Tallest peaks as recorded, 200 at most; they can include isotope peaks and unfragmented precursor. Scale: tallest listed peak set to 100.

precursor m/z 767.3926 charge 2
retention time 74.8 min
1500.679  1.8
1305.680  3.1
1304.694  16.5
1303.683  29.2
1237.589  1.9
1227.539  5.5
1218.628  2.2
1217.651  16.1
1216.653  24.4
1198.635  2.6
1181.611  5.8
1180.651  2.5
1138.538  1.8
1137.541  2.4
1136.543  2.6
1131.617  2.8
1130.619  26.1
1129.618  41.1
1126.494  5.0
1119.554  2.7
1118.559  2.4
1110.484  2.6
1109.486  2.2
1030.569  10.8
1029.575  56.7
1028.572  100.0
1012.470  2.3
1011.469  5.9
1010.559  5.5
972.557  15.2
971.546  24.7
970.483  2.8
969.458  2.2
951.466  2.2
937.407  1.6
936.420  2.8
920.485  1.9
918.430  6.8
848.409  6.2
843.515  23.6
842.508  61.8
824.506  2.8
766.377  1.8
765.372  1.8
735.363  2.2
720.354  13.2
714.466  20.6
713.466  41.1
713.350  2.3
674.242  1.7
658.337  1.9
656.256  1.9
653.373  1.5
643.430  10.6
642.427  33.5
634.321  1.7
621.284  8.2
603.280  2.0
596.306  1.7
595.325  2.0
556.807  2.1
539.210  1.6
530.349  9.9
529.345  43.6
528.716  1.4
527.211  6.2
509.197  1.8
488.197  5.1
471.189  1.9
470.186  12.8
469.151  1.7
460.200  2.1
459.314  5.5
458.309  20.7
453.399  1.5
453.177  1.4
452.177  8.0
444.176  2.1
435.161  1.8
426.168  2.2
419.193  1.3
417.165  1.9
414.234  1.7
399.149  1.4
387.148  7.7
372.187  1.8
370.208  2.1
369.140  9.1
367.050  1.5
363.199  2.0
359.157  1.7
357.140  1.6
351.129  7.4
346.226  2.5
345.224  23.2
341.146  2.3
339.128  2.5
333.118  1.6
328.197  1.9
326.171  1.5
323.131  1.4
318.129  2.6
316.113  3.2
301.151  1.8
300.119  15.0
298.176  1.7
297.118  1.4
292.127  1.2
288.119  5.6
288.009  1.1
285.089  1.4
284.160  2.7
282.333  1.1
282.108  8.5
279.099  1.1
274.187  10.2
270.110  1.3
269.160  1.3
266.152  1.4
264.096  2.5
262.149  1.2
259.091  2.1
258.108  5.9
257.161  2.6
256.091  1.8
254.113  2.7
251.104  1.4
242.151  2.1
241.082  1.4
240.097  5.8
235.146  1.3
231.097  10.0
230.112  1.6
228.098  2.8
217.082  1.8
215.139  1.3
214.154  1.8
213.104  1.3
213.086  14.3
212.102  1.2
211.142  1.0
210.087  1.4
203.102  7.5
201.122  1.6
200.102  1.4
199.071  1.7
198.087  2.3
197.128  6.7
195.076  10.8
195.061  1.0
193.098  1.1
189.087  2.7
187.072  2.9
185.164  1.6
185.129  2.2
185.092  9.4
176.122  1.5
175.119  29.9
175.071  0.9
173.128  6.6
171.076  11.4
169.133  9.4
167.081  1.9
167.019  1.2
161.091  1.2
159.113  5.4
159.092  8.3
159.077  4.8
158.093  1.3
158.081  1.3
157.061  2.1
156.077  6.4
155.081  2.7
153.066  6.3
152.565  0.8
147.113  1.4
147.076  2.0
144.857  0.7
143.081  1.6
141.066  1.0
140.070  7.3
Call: ETSSTGEEALALAVR
Assignment confidence: 99%
Alternative assignments: none in contention
Modified residues: none
Error: +1.6 ppm
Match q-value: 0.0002
Stretches of unproven order: E1-T2
Assigned peaks: 175.119 [y1], 274.187 [y2], 345.224 [y3], 458.309 [y4], 529.345 [y5], 642.427 [y6], 713.466 [y7], 842.508 [y8], 971.546 [y9], 1028.572 [y10], 1129.618 [y11], 1216.653 [y12], 1303.683 [y13], 231.097 [b2], 318.129 [b3], 158.093 [y1-NH3], 257.161 [y2-NH3], 328.197 [y3-NH3], 1010.559 [y10-H2O], 1198.635 [y12-H2O], 213.086 [b2-H2O], 300.119 [b3-H2O], 387.148 [b4-H2O], 488.197 [b5-H2O], 203.102 [a2], 141.066 [TG-H2O internal], 147.076 [SS-CO internal], 157.061 [SS-H2O internal], 159.077 [TG internal], 161.091 [TS-CO internal], 171.076 [TS-H2O internal], 175.071 [SS internal], 185.129 [AL internal], 187.072 [GE internal], 189.087 [TS internal], 241.082 [EE-H2O internal], 259.091 [EE internal], 270.110 [TGE-H2O internal], 288.119 [TGE internal], 316.113 [GEE internal], 176.122 [y1 iso1], 346.226 [y3 iso1], 459.314 [y4 iso1], 530.349 [y5 iso1], 643.430 [y6 iso1], 714.466 [y7 iso1], 843.515 [y8 iso1], 972.557 [y9 iso1], 1029.575 [y10 iso1], 1030.569 [y10 iso2], 1130.619 [y11 iso1], 1131.617 [y11 iso2], 1217.651 [y12 iso1], 1304.694 [y13 iso1]

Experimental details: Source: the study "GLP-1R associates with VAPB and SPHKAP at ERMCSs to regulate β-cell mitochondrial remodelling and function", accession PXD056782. Sampled organism(s): Rattus norvegicus. Recorded for this sample: material: beta cell line (insulinoma cells); extract: anti-FLAG co-immunoprecipitate, on-bead tryptic digest. Enzymatic digestion was performed using trypsin. Fragmentation by HCD; spectra measured on Q Exactive.